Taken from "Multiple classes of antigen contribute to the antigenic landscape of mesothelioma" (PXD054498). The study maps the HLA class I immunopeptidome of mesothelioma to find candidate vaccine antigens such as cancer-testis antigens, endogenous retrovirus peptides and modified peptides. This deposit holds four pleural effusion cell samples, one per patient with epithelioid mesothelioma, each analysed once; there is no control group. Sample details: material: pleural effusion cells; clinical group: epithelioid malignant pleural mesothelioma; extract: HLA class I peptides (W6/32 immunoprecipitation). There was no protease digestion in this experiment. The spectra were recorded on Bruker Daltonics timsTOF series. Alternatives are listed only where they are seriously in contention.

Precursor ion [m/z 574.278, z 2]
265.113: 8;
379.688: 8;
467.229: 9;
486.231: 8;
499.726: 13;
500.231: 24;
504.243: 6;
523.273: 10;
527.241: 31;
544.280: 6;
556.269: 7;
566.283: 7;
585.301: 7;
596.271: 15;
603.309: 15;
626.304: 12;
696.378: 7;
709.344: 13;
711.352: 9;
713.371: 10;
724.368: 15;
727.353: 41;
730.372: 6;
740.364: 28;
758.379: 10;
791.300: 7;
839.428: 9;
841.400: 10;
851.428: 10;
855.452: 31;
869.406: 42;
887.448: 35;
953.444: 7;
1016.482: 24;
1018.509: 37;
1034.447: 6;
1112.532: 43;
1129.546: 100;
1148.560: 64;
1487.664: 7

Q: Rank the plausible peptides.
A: EYKTVHEEL
Chance of being right: 0.99

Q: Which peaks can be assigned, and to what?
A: 265.113 -> a2; 379.688 -> b6 2+; 499.726 -> b8-H2O 2+; 500.231 -> b8-NH3 2+; 504.243 -> b4-H2O; 527.241 -> y4; 603.309 -> b5-H2O; 626.304 -> y5; 709.344 -> y6-H2O; 727.353 -> y6; 730.372 -> a6; 740.364 -> b6-H2O; 758.379 -> b6; 855.452 -> y7; 869.406 -> b7-H2O; 1016.482 -> b8; 1018.509 -> y8

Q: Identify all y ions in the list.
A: y4, y5, y6, y7 and y8.

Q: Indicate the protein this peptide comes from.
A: Dedicator of cytokinesis protein 9 (DOCK9, Q9BZ29), residues 928 to 936.

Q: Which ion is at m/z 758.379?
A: The m/z 758.379 peak is b6, meaning the first 6 residues (EYKTVH), charge 1+.

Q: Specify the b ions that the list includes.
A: b6 and b8.